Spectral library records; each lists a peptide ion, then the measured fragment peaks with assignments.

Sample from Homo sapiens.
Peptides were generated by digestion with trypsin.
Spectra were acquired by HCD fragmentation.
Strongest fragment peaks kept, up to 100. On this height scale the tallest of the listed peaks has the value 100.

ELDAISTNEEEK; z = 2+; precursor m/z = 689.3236
101.071	3	?
102.056	10	a1
110.072	9	?
112.087	2	?
120.081	7	?
128.071	3	?
129.066	3	?
129.103	18	y1-H2O
130.087	5	y1-NH3
136.062	2	?
136.076	4	?
141.066	2	?
147.113	10	y1
152.057	2	?
155.082	2	?
157.134	5	AI-CO internal
159.077	3	DA-CO internal
169.098	2	?
173.129	2	IS-CO internal
175.120	9	?
183.077	2	?
185.092	2	?
185.129	1	AI internal
187.072	6	DA internal
197.129	21	?
200.104	3	?
201.124	4	IS internal
203.103	2	?
205.082	4	?
213.761	2	?
215.140	49	a2
215.164	2	?
225.124	26	b2-H2O
226.123	3	?
226.154	1	?
227.103	2	?
229.119	3	LD internal
231.098	2	EE-CO internal
234.145	2	?
240.135	2	?
241.082	2	EE-H2O internal
243.134	10	b2
244.093	3	NE internal
254.150	1	?
258.145	7	y2-H2O
259.093	2	EE internal
271.141	2	?
272.164	3	?
276.157	7	y2
288.204	4	?
300.157	7	LDA internal
312.156	2	?
316.115	2	?
328.150	2	?
340.151	49	b3-H2O
358.162	16	b3
365.182	2	?
373.136	2	NEE internal
383.193	18	?
387.189	7	y3-H2O
388.131	2	?
401.208	4	?
405.197	6	y3
411.189	28	b4-H2O
414.162	2	?
429.200	17	b4
432.173	2	STNE internal
478.268	3	?
496.277	2	?
514.287	2	?
516.232	3	y4-H2O
534.242	6	y4
543.205	2	?
551.764	2	?
561.221	5	?
593.291	2	?
616.277	1	?
625.285	2	?
631.261	2	y5-NH3
645.318	2	?
648.285	9	y5
648.799	2	?
657.313	2	?
657.805	11	?
667.313	2	?
667.649	2	?
680.805	3	precursor-NH3++
731.321	2	y6-H2O
749.334	16	y6
783.314	2	?
792.335	2	?
800.339	3	?
818.354	6	y7-H2O
836.365	100	y7
847.397	2	?
931.433	2	y8-H2O
949.449	30	y8
965.543	2	?
1020.489	13	y9
1135.514	23	y10
Probability: 99%

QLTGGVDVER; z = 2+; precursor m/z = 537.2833
83.061	5	?
84.045	32	imm. E-H2O
84.082	48	?
86.097	100	imm. L/I
87.056	6	?
87.080	11	?
88.040	5	imm. D
101.072	49	a1
102.056	22	imm. E
110.072	28	?
112.087	13	imm. R-NH3
115.087	7	?
120.081	27	?
127.088	5	?
128.071	5	?
129.066	8	?
129.103	34	?
130.065	5	?
130.087	16	?
131.082	4	?
133.043	4	?
136.076	27	?
141.066	6	?
141.103	5	?
143.081	4	?
143.118	8	?
145.097	4	?
147.113	25	?
155.081	4	?
156.077	4	?
157.134	23	?
158.093	7	y1-NH3
159.076	10	?
169.098	6	?
169.134	4	?
171.113	6	?
173.092	4	?
173.129	5	?
175.120	48	y1
183.077	5	?
183.150	5	?
185.129	16	?
196.145	28	?
197.129	24	?
200.104	10	?
201.123	9	?
213.068	4	?
214.156	34	a2
215.139	5	?
216.098	7	TGG internal
224.140	17	b2-H2O
225.123	8	b2-NH3
226.118	6	?
228.135	6	?
231.115	8	?
242.150	11	b2
243.983	4	?
244.134	11	?
259.107	5	?
262.140	16	?
286.153	5	y2-H2O
299.061	4	?
299.139	4	?
300.064	5	?
302.013	25	?
304.163	8	y2
308.160	4	?
313.187	10	?
324.192	4	?
325.188	5	b3-H2O
326.173	9	b3-NH3
333.191	5	?
337.187	4	?
365.183	6	?
377.168	6	?
390.206	4	?
403.231	16	y3
422.259	5	?
437.216	35	?
440.214	4	b5-NH3
464.663	7	?
470.233	4	?
487.263	61	?
518.258	26	y4
519.273	19	?
528.280	30	precursor-H2O++
560.318	7	?
598.296	4	?
616.306	17	?
617.328	8	y5
658.397	7	?
674.349	15	y6
731.370	27	y7
763.375	36	?
771.395	8	?
772.385	4	?
832.417	46	y8
874.404	5	?
891.435	11	?
962.468	6	?
Probability: 99%